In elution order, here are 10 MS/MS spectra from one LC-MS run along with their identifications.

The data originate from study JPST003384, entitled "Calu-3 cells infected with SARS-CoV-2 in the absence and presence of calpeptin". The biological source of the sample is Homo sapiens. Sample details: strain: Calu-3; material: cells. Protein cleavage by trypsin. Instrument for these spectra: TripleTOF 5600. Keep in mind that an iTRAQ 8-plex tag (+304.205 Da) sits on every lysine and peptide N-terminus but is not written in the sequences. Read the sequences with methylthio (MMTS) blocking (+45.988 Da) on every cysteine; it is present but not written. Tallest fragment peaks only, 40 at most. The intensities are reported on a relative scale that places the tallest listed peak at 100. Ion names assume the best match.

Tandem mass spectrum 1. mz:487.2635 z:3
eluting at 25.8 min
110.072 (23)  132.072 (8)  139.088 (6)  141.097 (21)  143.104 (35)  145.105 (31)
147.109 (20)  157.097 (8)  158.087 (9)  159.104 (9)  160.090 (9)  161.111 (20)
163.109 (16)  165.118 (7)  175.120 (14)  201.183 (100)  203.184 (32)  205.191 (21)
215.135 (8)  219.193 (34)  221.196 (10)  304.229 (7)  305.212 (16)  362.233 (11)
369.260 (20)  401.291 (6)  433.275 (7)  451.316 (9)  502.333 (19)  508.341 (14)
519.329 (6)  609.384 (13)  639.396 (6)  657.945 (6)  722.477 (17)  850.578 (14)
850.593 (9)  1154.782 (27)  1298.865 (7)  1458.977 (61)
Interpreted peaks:
175.120	y1 +R
401.291	y3 +LI
502.333	y4 +T
639.396	y5 +H
362.233	b1 +G
433.275	b2 +A
110.072	H immonium
305.212	whole tag
Proposed peptides: {"GAGTDDHTLIR": 0.90}
Precursor mass error: -3.2 ppm | Bonds covered: 6 of 10 | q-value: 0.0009 | Observed mass: 1458.769 Da

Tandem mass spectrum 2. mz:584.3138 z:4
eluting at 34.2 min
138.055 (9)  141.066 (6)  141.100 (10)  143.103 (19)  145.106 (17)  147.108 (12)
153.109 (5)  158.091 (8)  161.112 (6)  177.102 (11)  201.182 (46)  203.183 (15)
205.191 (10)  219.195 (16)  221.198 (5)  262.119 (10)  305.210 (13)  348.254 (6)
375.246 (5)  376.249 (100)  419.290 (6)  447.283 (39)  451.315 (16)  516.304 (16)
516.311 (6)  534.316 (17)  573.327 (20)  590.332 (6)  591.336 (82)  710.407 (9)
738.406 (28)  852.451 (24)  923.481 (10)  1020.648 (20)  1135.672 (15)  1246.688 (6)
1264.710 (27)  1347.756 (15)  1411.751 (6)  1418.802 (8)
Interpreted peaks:
451.315	y1 +K
1020.648	y6
1135.672	y7 +D
1264.710	y8 +E
1411.751	y9 +M[+15.9949]
376.249	b1 +A
447.283	b2 +A
534.316	b3 +S
591.336	b4 +G
738.406	b5 +F
852.451	b6 +N
923.481	b7 +A
1246.688	y8-H2O
1347.756	y9-CH4SO
516.311	b3-H2O
573.327	b4-H2O
348.254	a1
419.290	a2
710.407	a5
262.119	internal FN
305.210	whole tag
Proposed peptides: {"AASGFNAM[+15.9949]EDAQTLRK": 0.99}
Precursor mass error: +0.1 ppm | Bonds covered: 11 of 15 | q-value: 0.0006 | Observed mass: 2333.226 Da

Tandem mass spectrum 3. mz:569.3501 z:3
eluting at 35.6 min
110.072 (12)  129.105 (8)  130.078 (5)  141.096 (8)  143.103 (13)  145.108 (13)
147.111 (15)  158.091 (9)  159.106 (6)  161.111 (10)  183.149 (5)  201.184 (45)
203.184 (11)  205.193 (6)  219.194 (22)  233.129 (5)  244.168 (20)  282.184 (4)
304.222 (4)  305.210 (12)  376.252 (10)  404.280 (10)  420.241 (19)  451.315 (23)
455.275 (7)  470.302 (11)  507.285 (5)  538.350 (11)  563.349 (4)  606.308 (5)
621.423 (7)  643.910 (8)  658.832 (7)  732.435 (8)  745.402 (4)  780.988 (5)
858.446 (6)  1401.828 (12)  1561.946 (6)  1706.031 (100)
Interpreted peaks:
451.315	y1 +K
621.423	y3 +AV
643.910	y9++
420.241	b1 +D
606.308	b3 +GE
858.446	b5-NH3
563.349	p-H2O+++
Proposed peptides: {"DGERLPLAVK": 0.90}
Precursor mass error: -3.7 ppm | Bonds covered: 4 of 9 | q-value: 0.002 | Observed mass: 1705.028 Da

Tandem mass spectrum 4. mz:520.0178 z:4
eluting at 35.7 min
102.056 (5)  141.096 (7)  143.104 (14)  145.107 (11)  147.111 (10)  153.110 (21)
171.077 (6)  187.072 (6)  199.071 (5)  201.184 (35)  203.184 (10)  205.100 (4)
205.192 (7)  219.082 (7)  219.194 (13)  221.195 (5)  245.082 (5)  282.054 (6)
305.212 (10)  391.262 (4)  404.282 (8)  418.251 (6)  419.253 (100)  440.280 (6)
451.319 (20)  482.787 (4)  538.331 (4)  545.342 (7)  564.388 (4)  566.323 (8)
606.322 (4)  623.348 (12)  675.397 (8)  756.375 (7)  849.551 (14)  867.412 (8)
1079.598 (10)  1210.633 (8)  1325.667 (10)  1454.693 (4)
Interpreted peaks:
451.319	y1 +K
849.551	y4 +ERL
482.787	y5++ +D
1079.598	y6 +D
1210.633	y7 +M
1325.667	y8 +D
1454.693	y9 +E
756.375	y10++ +G
419.253	b1 +N
566.323	b2 +F
623.348	b3 +G
867.412	b5 +ED
606.322	b3-NH3
391.262	a1
538.331	a2
187.072	internal GE
102.056	E immonium
305.212	whole tag
Proposed peptides: {"NFGEDMDDERLK": 0.99}
Precursor mass error: +0.7 ppm | Bonds covered: 9 of 11 | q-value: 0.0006 | Observed mass: 2076.042 Da

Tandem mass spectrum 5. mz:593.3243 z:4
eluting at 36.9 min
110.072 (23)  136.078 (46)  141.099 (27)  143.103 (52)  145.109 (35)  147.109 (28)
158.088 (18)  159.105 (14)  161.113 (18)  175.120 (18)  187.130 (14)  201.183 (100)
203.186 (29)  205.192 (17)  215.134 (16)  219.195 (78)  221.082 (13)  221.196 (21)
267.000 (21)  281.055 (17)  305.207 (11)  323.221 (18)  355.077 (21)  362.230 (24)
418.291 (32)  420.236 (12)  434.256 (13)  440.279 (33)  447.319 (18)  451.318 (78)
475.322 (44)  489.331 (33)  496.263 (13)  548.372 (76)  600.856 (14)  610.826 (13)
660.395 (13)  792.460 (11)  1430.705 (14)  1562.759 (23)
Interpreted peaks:
451.318	y1 +K
548.372	y2 +P
434.256	b1 +E
1562.759	b11
1430.705	b10-H2O
Proposed peptides: {"EREQLGSDQTNLFPK": 0.90}
Precursor mass error: -5.0 ppm | Bonds covered: 4 of 14 | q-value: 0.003 | Observed mass: 2369.268 Da

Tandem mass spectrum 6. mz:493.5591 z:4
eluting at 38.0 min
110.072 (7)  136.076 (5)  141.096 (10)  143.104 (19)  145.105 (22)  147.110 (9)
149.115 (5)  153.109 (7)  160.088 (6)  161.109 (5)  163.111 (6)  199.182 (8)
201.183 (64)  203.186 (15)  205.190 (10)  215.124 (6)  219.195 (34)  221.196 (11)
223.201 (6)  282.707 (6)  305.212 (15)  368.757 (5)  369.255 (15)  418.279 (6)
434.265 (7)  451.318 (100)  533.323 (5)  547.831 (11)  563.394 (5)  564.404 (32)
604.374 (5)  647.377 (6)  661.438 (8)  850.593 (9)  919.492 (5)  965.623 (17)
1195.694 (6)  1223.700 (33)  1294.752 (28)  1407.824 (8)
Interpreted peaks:
451.318	y1 +K
564.404	y2 +L
282.707	y2++
369.255	b1++ +K
850.593	b2 +L
965.623	b3 +D
547.831	b4++ +E
1223.700	b5 +E
1294.752	b6 +A
1407.824	b7 +L
305.212	whole tag
Proposed peptides: {"KLDEEALLK": 0.99}
Precursor mass error: -5.4 ppm | Bonds covered: 8 of 8 | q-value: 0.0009 | Observed mass: 1970.207 Da

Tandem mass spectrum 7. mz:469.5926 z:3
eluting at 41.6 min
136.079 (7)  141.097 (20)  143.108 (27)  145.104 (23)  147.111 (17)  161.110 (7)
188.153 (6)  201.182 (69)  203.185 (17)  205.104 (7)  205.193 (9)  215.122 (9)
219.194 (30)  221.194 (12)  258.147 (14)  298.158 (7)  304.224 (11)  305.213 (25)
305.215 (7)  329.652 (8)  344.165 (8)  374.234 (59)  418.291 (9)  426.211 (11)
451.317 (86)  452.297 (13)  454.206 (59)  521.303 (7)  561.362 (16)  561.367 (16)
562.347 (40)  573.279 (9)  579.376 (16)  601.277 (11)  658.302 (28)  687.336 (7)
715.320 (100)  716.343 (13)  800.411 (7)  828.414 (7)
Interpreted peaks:
451.317	y1 +K
579.376	y2 +Q
454.206	b1 +C
601.277	b2 +F
658.302	b3 +G
715.320	b4 +G
828.414	b5 +L
561.367	y2-H2O
562.347	y2-NH3
426.211	a1
573.279	a2
800.411	a5
305.213	whole tag
Proposed peptides: {"CFGGLQK": 0.99}
Precursor mass error: -7.9 ppm | Bonds covered: 6 of 6 | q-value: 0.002 | Observed mass: 1405.756 Da

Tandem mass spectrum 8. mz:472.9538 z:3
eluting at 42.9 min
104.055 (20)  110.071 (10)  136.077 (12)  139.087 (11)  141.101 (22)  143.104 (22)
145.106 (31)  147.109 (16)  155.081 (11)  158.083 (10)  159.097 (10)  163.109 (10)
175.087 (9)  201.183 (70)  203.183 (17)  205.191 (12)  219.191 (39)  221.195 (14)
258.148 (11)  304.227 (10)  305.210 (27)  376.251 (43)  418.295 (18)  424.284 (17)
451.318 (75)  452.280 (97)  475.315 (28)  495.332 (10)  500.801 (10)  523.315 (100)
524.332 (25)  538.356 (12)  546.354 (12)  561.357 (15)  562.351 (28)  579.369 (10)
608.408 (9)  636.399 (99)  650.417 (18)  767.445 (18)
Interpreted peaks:
451.318	y1 +K
579.369	y2 +Q
650.417	y3 +A
452.280	b1 +F
523.315	b2 +A
636.399	b3 +L
767.445	b4 +M
562.351	y2-NH3
424.284	a1
495.332	a2
608.408	a3
104.055	M immonium
305.210	whole tag
Proposed peptides: {"FALMAQK": 0.99}
Precursor mass error: -1.7 ppm | Bonds covered: 6 of 6 | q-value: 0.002 | Observed mass: 1415.840 Da

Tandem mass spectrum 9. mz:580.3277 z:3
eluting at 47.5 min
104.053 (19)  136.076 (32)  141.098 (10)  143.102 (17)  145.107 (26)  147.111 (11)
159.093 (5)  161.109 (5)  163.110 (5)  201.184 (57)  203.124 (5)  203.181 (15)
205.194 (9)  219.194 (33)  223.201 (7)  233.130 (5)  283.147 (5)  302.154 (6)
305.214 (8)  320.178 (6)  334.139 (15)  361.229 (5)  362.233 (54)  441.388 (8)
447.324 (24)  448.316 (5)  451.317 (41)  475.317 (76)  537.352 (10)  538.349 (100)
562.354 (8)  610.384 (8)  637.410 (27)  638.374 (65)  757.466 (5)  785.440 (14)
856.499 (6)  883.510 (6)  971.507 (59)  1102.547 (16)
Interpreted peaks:
451.317	y1 +K
538.349	y2 +S
637.410	y3 +V
362.233	b1 +G
475.317	b2 +I
638.374	b3 +Y
785.440	b4 +F
856.499	b5 +A
971.507	b6 +D
1102.547	b7 +M
447.324	a2
610.384	a3
334.139	internal FAD
104.053	M immonium
136.076	Y immonium
305.214	whole tag
Proposed peptides: {"GIYFADMVSK": 0.99}
Precursor mass error: +1.6 ppm | Bonds covered: 9 of 9 | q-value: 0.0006 | Observed mass: 1737.961 Da

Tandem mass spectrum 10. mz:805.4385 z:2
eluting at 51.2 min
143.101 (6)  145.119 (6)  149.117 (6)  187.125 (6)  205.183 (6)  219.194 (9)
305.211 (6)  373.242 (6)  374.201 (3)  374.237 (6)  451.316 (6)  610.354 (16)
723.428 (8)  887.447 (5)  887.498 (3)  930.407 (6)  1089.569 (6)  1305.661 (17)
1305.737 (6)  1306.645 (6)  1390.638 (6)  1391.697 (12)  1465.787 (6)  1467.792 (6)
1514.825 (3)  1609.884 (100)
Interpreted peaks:
451.316	y1 +K
887.447	y5
610.354	b3 +SAF
723.428	b4 +L
305.211	whole tag
Proposed peptides: {"SAFLCGVMK": 0.90}
Precursor mass error: -1.7 ppm | Bonds covered: 3 of 8 | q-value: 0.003 | Observed mass: 1608.862 Da